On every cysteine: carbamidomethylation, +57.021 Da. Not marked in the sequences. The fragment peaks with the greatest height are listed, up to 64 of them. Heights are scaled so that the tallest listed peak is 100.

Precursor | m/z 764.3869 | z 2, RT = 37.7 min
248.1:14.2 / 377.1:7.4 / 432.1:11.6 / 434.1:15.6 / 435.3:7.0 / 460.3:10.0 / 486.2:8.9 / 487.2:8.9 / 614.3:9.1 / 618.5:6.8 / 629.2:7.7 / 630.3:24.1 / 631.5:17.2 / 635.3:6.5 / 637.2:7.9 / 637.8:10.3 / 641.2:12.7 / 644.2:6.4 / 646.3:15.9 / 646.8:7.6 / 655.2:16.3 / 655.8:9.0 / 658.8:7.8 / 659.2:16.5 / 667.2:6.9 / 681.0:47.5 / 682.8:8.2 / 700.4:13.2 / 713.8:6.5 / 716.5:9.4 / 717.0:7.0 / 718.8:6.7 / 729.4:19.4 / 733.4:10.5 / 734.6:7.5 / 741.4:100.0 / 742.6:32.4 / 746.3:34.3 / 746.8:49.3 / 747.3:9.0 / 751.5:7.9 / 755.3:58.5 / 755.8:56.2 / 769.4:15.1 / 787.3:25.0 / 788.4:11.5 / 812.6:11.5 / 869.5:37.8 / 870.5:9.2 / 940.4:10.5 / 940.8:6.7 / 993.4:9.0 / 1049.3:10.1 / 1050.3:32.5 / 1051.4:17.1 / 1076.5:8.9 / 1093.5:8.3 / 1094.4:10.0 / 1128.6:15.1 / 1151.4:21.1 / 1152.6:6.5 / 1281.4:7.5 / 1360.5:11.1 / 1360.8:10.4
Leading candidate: SPGSASTAGAPPATISR
Est. probability: 90%
Lower-ranked matches: none close
Mods: none
Chemical formula: C63H106N20O24
Calculated monoisotopic mass: 1526.7689 Da
Error: -6.3 ppm
Explained intensity: 32%
Order not shown by the fragments: S1-A5, S6-T7, P11-R17
Labelled peaks:
- 741.4: y7
- 812.6: y8
- 869.5: y9
- 940.4: y10
- 1128.6: y12
- 659.2: b8
- 787.3: b10
- 641.2: b8-H2O
- 755.3: precursor-H2O(2+)
- 742.6: y7 isotope
- 788.4: b10 isotope
- 870.5: y9 isotope

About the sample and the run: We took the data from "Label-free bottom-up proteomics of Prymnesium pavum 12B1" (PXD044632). Sample species: Prymnesium parvum. Recorded for this sample: strain: 12B1; material: lyophilized cell pellet; extract: tryptic peptides (urea/SDS lysate). Digestion: trypsin. Spectra were acquired by CID fragmentation; the instrument was Orbitrap Fusion. Low-resolution MS/MS; allow 0.5 m/z on fragment masses.